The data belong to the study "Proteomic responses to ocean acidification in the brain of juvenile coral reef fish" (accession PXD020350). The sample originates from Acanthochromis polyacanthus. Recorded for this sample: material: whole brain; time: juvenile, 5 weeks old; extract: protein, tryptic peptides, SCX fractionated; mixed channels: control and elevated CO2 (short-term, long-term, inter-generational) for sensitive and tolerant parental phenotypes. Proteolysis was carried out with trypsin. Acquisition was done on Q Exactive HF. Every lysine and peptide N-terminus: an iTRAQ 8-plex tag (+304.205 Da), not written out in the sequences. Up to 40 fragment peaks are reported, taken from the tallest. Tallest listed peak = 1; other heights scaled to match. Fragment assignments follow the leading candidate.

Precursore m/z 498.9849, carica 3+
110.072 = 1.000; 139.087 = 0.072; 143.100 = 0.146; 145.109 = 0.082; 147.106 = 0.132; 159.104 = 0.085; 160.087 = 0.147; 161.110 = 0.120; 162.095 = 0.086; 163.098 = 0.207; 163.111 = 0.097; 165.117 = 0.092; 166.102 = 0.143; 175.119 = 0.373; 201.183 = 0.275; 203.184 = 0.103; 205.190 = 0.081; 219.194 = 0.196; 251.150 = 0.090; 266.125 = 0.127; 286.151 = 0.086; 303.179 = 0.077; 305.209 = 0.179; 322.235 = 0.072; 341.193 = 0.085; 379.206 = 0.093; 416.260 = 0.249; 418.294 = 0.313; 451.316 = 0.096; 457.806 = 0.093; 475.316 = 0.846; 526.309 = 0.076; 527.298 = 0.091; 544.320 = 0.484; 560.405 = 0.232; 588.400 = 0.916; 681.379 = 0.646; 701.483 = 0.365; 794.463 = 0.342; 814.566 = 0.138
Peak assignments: H immonium = 110.072, y1 = 175.119, int LH = 251.150, int HQ = 266.125, y2-17 = 286.151, y2 = 303.179, cleaved tag = 305.209, y5(2+) = 341.193, int LHQ = 379.206, y3 = 416.260, b1 = 418.294, b2 = 475.316, y4-18 = 526.309, y4-17 = 527.298, y4 = 544.320, a3 = 560.405, b3 = 588.400, y5 = 681.379, b4 = 701.483, y6 = 794.463, b5 = 814.566
Best match: LGLILHQLQR - 0.99
PTMs: only the fixed ones
Calculated mass: 1493.9349 Da
Explained intensity: 75%
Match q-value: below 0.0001
Protein match: Tetratricopeptide repeat protein 7B (A0A3Q1EQL9)
Organism: Acanthochromis polyacanthus